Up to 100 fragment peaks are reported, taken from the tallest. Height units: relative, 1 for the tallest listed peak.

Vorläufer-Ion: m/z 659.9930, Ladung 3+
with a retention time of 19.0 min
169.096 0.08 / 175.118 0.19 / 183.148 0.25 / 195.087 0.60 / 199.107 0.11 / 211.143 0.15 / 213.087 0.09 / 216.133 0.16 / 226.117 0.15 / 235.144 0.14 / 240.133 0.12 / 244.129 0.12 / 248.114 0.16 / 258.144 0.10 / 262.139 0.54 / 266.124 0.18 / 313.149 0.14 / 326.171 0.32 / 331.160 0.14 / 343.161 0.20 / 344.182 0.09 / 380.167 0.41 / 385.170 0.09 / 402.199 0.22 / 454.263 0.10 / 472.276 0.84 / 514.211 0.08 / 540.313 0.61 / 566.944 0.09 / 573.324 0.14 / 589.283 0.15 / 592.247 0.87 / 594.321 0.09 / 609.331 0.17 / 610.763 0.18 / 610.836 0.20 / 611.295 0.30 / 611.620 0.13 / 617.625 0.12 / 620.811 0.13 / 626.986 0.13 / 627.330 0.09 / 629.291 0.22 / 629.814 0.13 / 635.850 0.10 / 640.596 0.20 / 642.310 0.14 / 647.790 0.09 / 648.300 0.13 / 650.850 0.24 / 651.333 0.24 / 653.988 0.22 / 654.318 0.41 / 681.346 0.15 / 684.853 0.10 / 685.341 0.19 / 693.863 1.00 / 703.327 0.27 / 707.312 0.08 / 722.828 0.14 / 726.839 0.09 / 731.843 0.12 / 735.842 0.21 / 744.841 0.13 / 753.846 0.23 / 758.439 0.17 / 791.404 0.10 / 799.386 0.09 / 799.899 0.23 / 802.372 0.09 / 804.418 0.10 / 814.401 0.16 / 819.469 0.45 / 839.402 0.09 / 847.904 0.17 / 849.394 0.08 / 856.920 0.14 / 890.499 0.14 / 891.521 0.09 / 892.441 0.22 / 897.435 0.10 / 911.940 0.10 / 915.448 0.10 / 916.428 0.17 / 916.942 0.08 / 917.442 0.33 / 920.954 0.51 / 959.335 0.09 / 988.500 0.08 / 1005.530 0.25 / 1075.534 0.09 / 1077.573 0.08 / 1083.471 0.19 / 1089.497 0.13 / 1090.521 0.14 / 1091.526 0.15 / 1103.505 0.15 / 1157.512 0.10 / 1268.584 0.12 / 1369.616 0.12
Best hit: HGANPDLRDEDGKTPLDK
Confidence: 99%
Modifications: none; Precursor error: +1.0 ppm; Cleavages seen: 11 of 17; Protein: E3 ubiquitin-protein ligase HECTD1 (Hectd1, Q69ZR2); Residues: 450-467; Taxon: Mus musculus; Neutral mass: 1976.957 Da; Order not shown by the fragments: P5-D6, L7-D11, G12-K13
Peaks accounted for: 262.139 [y2 +DK] | 472.276 [y4 +PL] | 573.324 [y5 +T] | 758.439 [y7 +GK] | 693.863 [y12++] | 799.899 [y14++ +PD] | 856.920 [y15++ +N] | 892.441 [y16++ +A] | 920.954 [y17++ +G] | 195.087 [b2 +HG] | 266.124 [b3 +A] | 380.167 [b4 +N] | 592.247 [b6 +PD] | 610.763 [b11++] | 703.327 [b13++ +GK] | 753.846 [b14++ +T] | 802.372 [b15++ +P] | 916.428 [b17++ +LD] | 244.129 [y2-H2O] | 454.263 [y4-H2O] | 684.853 [y12-H2O++] | 685.341 [y12-NH3++] | 911.940 [y17-H2O++] | 248.114 [b3-H2O] | 744.841 [b14-H2O++] | 653.988 [prec-H2O+++] | 654.318 [prec-NH3+++] | 183.148 [internal PL-CO] | 199.107 [internal TP] | 211.143 [internal PL] | 213.087 [internal PD] | 326.171 [internal PDL] | 402.199 [internal DGKT]

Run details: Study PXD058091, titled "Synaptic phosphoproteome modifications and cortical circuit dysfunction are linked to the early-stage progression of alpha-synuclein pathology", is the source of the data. Derived from Mus musculus. The sample: strain: C57; material: sensorimotor cortex homogenate; treatment: alpha-synuclein preformed fibrils; time: 3 months post-injection; extract: phosphopeptide enrichment (PolyMAC). The digestion used trypsin. Precursors were fragmented using HCD; instrument: Orbitrap Fusion Lumos.